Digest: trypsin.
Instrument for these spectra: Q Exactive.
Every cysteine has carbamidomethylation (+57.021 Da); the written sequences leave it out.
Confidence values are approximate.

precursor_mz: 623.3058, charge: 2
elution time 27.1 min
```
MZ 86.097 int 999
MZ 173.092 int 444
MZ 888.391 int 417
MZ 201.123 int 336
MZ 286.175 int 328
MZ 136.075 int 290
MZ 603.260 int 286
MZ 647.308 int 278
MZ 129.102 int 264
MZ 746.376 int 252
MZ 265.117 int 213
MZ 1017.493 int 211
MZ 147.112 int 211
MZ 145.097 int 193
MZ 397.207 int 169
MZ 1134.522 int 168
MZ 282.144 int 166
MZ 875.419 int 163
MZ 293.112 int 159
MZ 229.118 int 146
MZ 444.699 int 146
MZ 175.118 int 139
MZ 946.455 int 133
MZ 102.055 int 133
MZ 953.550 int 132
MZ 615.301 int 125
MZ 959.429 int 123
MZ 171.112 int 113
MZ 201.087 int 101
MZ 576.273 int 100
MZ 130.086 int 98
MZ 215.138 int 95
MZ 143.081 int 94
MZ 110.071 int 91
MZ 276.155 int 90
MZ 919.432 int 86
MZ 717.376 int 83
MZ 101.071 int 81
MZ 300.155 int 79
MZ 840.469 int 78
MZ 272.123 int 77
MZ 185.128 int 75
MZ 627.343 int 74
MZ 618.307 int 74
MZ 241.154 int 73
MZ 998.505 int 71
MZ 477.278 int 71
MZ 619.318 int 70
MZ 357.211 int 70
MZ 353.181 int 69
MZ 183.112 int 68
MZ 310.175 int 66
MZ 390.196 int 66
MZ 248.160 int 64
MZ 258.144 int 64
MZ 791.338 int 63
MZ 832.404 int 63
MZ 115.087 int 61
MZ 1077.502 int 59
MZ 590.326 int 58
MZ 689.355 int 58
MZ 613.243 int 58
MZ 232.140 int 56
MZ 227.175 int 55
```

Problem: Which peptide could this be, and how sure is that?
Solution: EVAAEVANTEGR - 99%

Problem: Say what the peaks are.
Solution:
102.06  a1
175.12  y1
201.12  a2
229.12  b2
232.14  y2
272.12  AAE internal
282.14  b3-H2O
300.16  b3
353.18  b4-H2O
576.27  y5
647.31  y6
746.38  y7
875.42  y8
946.46  y9
1017.49  y10
Probable co-eluting peptide: TAIAPSTPDDEK [z=2] - y1 147.11, b2 173.09, y2 276.16, b3 286.18, b4 357.21, y5 603.26, y7 791.34, y8 888.39, y9 959.43